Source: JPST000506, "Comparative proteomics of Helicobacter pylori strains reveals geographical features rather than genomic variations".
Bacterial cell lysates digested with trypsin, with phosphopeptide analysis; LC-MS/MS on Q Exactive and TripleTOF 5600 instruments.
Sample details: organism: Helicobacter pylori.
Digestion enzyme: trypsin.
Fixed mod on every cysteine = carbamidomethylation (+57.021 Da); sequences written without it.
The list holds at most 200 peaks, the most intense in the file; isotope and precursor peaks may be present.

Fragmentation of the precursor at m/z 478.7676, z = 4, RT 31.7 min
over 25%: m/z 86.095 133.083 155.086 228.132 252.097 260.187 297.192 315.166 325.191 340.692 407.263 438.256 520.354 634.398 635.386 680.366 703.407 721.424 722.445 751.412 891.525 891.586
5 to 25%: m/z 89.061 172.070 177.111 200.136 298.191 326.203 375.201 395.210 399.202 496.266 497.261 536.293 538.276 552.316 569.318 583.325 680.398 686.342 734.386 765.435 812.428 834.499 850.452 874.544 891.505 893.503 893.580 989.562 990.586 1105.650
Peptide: GNPGGLLNQAVGLSNLFIK (secure, 99%)
PTMs: none
Molecular formula: C86H142N24O25
Mass error: -8.6 ppm
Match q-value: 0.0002
Measured neutral mass: 1911.041 Da
Residues the ladder does not order: G1-N2, P3-G5, L7-A10, I18-K19
Interpreted peaks: y8 (891.525); Imm-L/I (86.095); y3 (407.263); y6 (721.424); y4 (520.354); int(LSN) (315.166); int(GGL) (228.132); y5 (634.398); b3-NH3 (252.097); y2 (260.187); y6-H2O (703.407); b2 (172.070); int(NLF) (375.201); y9 (990.586); int(PGGLLN) (552.316); y7 (834.499); b6 (496.266); y14++ (765.435)